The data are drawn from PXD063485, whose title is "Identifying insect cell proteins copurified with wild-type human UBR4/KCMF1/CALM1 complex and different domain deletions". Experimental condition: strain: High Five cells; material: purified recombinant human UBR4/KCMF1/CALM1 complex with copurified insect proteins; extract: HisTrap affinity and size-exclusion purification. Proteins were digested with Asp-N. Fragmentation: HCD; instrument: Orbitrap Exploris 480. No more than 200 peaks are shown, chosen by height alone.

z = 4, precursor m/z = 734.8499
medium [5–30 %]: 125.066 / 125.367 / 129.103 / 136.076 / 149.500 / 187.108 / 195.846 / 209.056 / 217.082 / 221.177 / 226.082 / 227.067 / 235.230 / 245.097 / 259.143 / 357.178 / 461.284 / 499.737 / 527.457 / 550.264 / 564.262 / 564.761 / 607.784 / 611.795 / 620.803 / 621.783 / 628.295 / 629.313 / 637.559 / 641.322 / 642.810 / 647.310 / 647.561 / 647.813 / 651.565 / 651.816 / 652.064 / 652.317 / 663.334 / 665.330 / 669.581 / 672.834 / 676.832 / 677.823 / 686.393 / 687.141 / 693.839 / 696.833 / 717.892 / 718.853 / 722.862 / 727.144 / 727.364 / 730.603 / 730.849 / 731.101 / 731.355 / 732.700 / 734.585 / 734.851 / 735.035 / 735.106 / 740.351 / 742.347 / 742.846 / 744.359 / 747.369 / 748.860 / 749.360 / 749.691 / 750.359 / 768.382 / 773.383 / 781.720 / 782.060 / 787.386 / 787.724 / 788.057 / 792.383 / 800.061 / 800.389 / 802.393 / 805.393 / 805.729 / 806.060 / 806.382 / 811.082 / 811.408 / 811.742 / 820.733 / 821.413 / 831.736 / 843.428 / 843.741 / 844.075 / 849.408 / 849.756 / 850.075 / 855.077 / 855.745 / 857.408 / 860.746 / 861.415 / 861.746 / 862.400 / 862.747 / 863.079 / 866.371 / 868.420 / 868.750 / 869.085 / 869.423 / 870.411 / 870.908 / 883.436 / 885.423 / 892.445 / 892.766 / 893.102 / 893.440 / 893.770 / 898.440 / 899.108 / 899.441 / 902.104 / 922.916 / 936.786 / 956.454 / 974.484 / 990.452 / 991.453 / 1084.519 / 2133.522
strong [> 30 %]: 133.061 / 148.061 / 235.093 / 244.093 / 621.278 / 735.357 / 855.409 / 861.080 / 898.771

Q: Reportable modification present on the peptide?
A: No modification to report.

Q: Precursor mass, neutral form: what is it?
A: That works out to 2935.370 Da: (m/z − 1.00728) × 4.

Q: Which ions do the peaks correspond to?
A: 148.061 (y1 +E) | 235.093 (y2 +S) | 885.423 (y8) | 956.454 (y9 +A) | 1084.519 (y10 +Q) | 663.334 (y12²⁺ +QI) | 727.364 (y13²⁺ +Q) | 831.736 (y21³⁺) | 860.746 (y22³⁺ +S) | 898.440 (y23³⁺ +L) | 244.093 (b2 +DQ) | 357.178 (b3 +L) | 731.355 (b6 +SMR) | 862.400 (b7 +M) | 990.452 (b8 +Q) | 564.262 (b9²⁺ +H) | 621.278 (b10²⁺ +N) | 677.823 (b11²⁺ +L) | 742.347 (b12²⁺ +E) | 806.382 (b13²⁺ +Q) | 870.411 (b14²⁺ +Q) | 849.408 (b21³⁺) | 868.420 (b22³⁺ +G) | 217.082 (y2-H2O) | 718.853 (y13-NH3²⁺) | 226.082 (b2-H2O) | 227.067 (b2-NH3) | 730.603 (p-NH3⁴⁺) | 734.851 (p⁴⁺) | 245.097 (b2 isotope) | 564.761 (b9²⁺ isotope) | 621.783 (b10²⁺ isotope) | 730.849 (p-NH3⁴⁺ isotope) | 731.101 (p-NH3⁴⁺ 2nd isotope) | 735.106 (p⁴⁺ isotope) | 735.357 (p⁴⁺ 2nd isotope) | 742.846 (b12²⁺ isotope) | 861.080 (y22³⁺ isotope) | 861.415 (y22³⁺ 2nd isotope) | 861.746 (y22³⁺ 3rd isotope) | 868.750 (b22³⁺ isotope) | 869.085 (b22³⁺ 2nd isotope) | 869.423 (b22³⁺ 3rd isotope) | 870.908 (b14²⁺ isotope) | 898.771 (y23³⁺ isotope) | 899.108 (y23³⁺ 2nd isotope) | 899.441 (y23³⁺ 3rd isotope) | 991.453 (b8 isotope)

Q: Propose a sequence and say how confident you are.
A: DQLSMRMQHNLEQQIQARNHSGVSE
Certainty: secure
Runners-up: none

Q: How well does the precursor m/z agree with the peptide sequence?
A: The calculated value is m/z 734.8517, and the resulting error is -2.5 ppm.